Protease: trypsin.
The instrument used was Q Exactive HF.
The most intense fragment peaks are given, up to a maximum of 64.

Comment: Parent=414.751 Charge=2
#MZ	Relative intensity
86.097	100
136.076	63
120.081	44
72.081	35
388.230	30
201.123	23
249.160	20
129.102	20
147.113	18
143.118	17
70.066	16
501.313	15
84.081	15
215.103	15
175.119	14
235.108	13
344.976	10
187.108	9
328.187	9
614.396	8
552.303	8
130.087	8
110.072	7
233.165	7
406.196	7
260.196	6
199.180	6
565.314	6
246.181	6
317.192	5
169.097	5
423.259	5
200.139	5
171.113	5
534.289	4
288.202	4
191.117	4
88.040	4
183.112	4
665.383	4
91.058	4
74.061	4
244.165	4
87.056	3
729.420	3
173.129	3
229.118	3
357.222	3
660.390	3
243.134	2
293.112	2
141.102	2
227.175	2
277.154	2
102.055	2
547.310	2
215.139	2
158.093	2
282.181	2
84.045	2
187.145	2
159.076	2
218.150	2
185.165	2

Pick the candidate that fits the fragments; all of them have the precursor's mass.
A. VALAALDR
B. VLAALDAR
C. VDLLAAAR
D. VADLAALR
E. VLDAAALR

C
Matched b and y ions by option: 3 for A, 2 for B, 8 for C, 4 for D and 5 for E.

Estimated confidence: 99%
Peak labels:
- 175.12: y1
- 317.19: y3
- 388.23: y4
- 501.31: y5
- 614.40: y6
- 729.42: y7
- 215.10: b2
- 328.19: b3
- 158.09: y1-NH3
- 423.26: b4-H2O
- 187.11: a2
- 72.08: imm(V)
- 86.10: imm(L/I)
- 88.04: imm(D)